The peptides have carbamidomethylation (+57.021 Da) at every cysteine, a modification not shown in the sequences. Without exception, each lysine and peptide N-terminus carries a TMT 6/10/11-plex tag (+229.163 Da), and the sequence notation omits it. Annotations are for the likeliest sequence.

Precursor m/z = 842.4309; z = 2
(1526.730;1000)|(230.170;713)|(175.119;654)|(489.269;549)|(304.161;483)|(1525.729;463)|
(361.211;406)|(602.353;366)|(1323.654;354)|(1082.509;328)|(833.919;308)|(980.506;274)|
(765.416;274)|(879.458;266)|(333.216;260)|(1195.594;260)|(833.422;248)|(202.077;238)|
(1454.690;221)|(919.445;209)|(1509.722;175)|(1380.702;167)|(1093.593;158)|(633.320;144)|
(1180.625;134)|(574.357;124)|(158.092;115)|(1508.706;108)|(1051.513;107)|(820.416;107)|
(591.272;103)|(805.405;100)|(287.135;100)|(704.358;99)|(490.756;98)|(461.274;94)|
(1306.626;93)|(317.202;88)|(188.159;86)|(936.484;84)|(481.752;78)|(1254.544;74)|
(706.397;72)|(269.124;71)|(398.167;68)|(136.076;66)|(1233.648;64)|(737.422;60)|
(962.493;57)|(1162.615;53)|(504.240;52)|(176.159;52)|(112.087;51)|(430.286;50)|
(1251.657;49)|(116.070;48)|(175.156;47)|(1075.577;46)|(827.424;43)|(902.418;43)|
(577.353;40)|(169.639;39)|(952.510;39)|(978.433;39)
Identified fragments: imm. R-NH3 112.09 | imm. Y 136.08 | y1-NH3 158.09 | y1 175.12 | intact tag 230.17 | y2-NH3 287.14 | y2 304.16 | a1 333.22 | b1 361.21 | a2 461.27 | b2 489.27 | y4 504.24 | a3 574.36 | y5 591.27 | b3 602.35 | y6 704.36 | a4 737.42 | b4 765.42 | y7 805.41 | p-H2O^2 833.42 | p-NH3^2 833.92 | b5 879.46 | y8-NH3 902.42 | y8 919.45 | a6 952.51 | b6-H2O 962.49 | b6 980.51 | b7-H2O 1075.58 | y9 1082.51 | b7 1093.59 | b8-H2O 1162.62 | b8 1180.63 | y10 1195.59 | b9-H2O 1233.65 | b9 1251.66 | y11-NH3 1306.63 | y11 1323.65 | b10 1380.70
Call: MQLYNTLSAEER
Certainty: 99%
Mods: only the fixed ones
Molecular formula: C69[13C]4H119N18[15N]O24S
Theoretical neutral mass: 1682.8501 Da
Precursor error: -1.7 ppm
Intensity explained: 68%
Bonds covered: 11 of 11
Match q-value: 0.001
Measured neutral mass: 1682.847 Da

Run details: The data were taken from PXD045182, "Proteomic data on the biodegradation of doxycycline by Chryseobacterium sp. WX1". The sample was sourced from Chryseobacterium sp. P567. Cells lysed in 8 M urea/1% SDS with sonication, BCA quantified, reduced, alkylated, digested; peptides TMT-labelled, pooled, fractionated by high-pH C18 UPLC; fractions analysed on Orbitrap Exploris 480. Sample details: strain: WX1; material: cells; time: 24 h; medium: doxycycline degradation medium. Proteins were digested with trypsin. Tandem mass spectra were obtained on Orbitrap Exploris 480 by means of HCD fragmentation.